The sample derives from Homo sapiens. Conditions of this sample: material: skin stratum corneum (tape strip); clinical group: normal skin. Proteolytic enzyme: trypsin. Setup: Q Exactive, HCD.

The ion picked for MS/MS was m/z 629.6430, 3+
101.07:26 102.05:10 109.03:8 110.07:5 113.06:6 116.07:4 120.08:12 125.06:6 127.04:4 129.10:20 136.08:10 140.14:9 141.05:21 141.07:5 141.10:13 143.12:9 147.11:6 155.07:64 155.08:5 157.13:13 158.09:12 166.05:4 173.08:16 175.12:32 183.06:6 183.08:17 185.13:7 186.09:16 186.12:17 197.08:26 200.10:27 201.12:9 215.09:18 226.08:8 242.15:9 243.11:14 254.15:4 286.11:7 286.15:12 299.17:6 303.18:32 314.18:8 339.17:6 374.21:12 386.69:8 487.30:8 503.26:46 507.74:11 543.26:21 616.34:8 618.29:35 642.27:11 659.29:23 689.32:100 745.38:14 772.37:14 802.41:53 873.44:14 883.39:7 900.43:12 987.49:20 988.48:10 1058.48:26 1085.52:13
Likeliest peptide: [Carbamidomethyl]-KQC[Carbamidomethyl]ANLQNAIADAEQR [80%]
Matched peaks:
m/z 101.07: imm(Q)
m/z 102.05: imm(E)
m/z 157.13: internal AI-28
m/z 158.09: y1-17
m/z 175.12: y1
m/z 185.13: internal AI
m/z 186.09: internal AN
m/z 186.12: b1
m/z 242.15: internal LQ
m/z 243.11: internal QN
m/z 286.15: y2-17
m/z 299.17: internal ANL
m/z 303.18: y2
m/z 314.18: b2
m/z 386.69: b6^2
m/z 503.26: y4
m/z 507.74: b8^2
m/z 543.26: b9^2
m/z 618.29: y5
m/z 642.27: b5-17
m/z 659.29: b5
m/z 689.32: y6
m/z 772.37: b6
m/z 802.41: y7
m/z 873.44: y8
m/z 900.43: b7
m/z 987.49: y9
m/z 1085.52: b9